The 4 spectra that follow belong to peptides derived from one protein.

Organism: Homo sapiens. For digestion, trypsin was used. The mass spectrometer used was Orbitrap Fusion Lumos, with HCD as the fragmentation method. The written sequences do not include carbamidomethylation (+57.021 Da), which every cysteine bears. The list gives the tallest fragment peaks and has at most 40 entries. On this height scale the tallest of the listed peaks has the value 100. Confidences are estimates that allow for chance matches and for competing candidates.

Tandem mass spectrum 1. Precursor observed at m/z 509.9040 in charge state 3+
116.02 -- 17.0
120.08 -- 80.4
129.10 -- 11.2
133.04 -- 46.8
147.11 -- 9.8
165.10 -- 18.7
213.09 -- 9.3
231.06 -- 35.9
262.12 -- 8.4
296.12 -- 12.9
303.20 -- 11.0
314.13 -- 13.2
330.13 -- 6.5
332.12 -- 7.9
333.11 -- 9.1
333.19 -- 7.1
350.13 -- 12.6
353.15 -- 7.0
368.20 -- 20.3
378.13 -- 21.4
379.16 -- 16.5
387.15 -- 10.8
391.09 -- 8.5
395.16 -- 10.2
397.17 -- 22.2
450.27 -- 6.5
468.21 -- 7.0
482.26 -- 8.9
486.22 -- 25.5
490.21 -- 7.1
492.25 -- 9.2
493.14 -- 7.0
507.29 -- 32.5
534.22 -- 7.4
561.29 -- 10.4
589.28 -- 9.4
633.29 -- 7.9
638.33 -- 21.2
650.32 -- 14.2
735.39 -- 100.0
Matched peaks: imm(F) at 120.08; a2 at 129.10; imm(C(cam)) at 133.04; y1 at 147.11; int. N(+0.98)D at 231.06; int. GFG at 262.12; y3 at 303.20; int. VN(+0.98)D at 330.13; y7++ at 368.20; int. N(+0.98)DF at 378.13; int. GVN(+0.98)D at 387.15; y4 at 450.27; b5-H2O at 468.21; b5 at 486.22; int. PMGFG at 490.21; y5 at 507.29; int. PMGFGV at 589.28; b6 at 633.29; y6 at 638.33; y7 at 735.39
Top candidate: VGVN(+0.98)DFCPMGFGVK 0.90

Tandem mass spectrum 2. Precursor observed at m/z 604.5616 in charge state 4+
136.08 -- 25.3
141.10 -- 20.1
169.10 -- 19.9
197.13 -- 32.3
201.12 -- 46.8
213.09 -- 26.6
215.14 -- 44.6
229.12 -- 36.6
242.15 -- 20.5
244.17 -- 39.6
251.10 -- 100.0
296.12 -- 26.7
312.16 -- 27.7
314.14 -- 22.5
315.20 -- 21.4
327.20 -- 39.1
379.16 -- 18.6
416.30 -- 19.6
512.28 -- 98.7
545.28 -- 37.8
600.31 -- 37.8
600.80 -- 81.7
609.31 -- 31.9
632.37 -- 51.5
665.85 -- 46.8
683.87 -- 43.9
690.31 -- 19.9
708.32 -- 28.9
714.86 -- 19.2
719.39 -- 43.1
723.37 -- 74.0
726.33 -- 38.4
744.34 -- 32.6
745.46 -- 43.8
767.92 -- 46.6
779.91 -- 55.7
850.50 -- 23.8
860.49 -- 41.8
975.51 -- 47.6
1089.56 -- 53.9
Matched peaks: int. IS at 201.12; int. PD at 213.09; a2 at 215.14; int. LD at 229.12; int. LQ at 242.15; int. PDT-H2O at 296.12; b3-H2O at 312.16; int. PDT at 314.14; y3 at 416.30; y9++ at 545.28; prec-NH3++++ at 600.31; y10-NH3++ at 600.80; y10++ at 609.31; y5 at 632.37; y11++ at 665.85; y12-NH3++ at 714.86; y12++ at 723.37; b7-H2O at 726.33; b7 at 744.34; y6 at 745.46; y13++ at 779.91; y7 at 860.49; y8 at 975.51; y9 at 1089.56
Top candidate: EISPDTTLLDLQNN(+0.98)DISELRK 0.95

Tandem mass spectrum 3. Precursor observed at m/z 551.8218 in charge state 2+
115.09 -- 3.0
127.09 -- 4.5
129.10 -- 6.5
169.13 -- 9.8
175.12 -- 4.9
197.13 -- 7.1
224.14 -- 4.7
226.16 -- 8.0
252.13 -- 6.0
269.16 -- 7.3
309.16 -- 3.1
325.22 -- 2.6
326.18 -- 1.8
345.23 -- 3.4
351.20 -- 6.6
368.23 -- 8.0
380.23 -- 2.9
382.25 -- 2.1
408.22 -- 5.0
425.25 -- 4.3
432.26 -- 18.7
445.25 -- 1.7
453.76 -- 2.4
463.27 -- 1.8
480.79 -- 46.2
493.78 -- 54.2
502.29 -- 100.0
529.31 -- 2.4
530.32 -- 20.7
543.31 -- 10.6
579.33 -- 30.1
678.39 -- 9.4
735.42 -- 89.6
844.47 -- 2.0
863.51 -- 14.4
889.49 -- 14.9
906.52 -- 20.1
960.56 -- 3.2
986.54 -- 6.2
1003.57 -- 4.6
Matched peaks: a2 at 169.13; y1 at 175.12; b2 at 197.13; int. PK(+43.01) at 269.16; int. PK(+43.01)G at 326.18; y3 at 345.23; b3-NH3 at 351.20; b3 at 368.23; b8++ at 408.22; b4 at 425.25; y4 at 432.26; y8-NH3++ at 445.25; y8++ at 453.76; y9-NH3++ at 493.78; y9++ at 502.29; prec-NH3++ at 543.31; y5 at 579.33; y6 at 678.39; y7 at 735.42; y8-NH3 at 889.49; y8 at 906.52; y9-NH3 at 986.54; y9 at 1003.57
Top candidate: VPK(+43.01)GVFSGLR 0.90

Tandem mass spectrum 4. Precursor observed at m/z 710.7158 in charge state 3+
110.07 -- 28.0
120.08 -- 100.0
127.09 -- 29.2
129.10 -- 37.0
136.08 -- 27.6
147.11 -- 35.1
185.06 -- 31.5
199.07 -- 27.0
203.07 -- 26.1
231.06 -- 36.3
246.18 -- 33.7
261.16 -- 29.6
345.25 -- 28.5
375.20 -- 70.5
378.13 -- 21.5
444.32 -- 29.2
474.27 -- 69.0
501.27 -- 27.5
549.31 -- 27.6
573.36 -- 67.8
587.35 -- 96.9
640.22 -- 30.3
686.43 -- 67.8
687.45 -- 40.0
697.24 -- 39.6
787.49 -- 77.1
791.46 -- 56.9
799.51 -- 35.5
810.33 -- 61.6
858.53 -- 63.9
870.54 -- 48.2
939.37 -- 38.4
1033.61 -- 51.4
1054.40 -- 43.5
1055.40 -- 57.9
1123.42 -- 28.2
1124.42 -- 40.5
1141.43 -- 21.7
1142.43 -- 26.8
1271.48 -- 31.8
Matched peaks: imm(H) at 110.07; imm(F) at 120.08; y1-H2O at 129.10; imm(Y) at 136.08; y1 at 147.11; a2 at 203.07; b2 at 231.06; y2 at 261.16; y3 at 375.20; b3 at 378.13; y4 at 474.27; y5 at 587.35; y14++ at 791.46; y7 at 799.51; y8 at 870.54; y9 at 1033.61
Top candidate: DDFK(+43.01)GLQHLYALVLVNNK 0.90

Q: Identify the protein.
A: Biglycan (BGN, P21810).

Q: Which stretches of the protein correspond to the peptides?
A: EISPDTTLLDLQNNDISELRK (87-107), DDFKGLQHLYALVLVNNK (108-125), VPKGVFSGLR (174-183), VGVNDFCPMGFGVK (315-328).

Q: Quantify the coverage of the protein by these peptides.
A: 63/368 residues (17%).